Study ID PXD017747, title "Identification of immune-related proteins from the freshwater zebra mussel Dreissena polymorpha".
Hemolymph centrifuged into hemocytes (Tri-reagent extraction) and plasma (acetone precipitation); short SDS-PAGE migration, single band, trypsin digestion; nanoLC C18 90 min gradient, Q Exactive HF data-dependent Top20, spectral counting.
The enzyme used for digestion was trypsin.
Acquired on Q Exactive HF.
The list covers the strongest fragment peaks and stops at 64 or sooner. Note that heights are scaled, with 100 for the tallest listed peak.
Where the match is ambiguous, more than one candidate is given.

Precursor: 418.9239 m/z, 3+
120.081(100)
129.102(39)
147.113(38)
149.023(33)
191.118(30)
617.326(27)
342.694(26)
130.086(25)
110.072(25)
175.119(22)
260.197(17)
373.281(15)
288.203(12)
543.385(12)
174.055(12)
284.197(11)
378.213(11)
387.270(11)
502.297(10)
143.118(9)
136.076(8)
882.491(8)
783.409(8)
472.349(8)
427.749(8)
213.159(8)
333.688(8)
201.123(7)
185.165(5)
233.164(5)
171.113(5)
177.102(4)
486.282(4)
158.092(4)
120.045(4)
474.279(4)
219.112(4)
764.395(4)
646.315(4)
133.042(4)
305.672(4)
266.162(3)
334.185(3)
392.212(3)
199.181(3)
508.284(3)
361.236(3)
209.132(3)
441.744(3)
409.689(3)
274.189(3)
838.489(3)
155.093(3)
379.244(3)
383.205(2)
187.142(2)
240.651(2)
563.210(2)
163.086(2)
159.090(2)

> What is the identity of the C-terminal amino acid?
K, lysine.

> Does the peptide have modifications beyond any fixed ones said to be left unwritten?
Negative.

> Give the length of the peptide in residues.
Length: 11 residues.

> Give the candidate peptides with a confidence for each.
- HKLEGFAVLLK (0.99)

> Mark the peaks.
110.072 H immonium; 120.081 F immonium; 129.102 y1-H2O; 130.086 y1-NH3; 143.118 internal-AV-CO; 147.113 y1; 171.113 internal-AV; 185.165 internal-VL-CO; 187.142 y3²⁺; 191.118 internal-FA-CO; 213.159 internal-VL; 219.112 internal-FA; 260.197 y2; 266.162 b2; 284.197 internal-AVL; 361.236 b3-H2O; 373.281 y3; 379.244 b3; 383.205 b7-H2O²⁺; 392.212 b7²⁺; 441.744 b8²⁺; 472.349 y4; 508.284 b4; 543.385 y5; 783.409 b7; 882.491 b8

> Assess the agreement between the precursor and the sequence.
The error is +0.2 ppm, given a calculated m/z of 418.9238.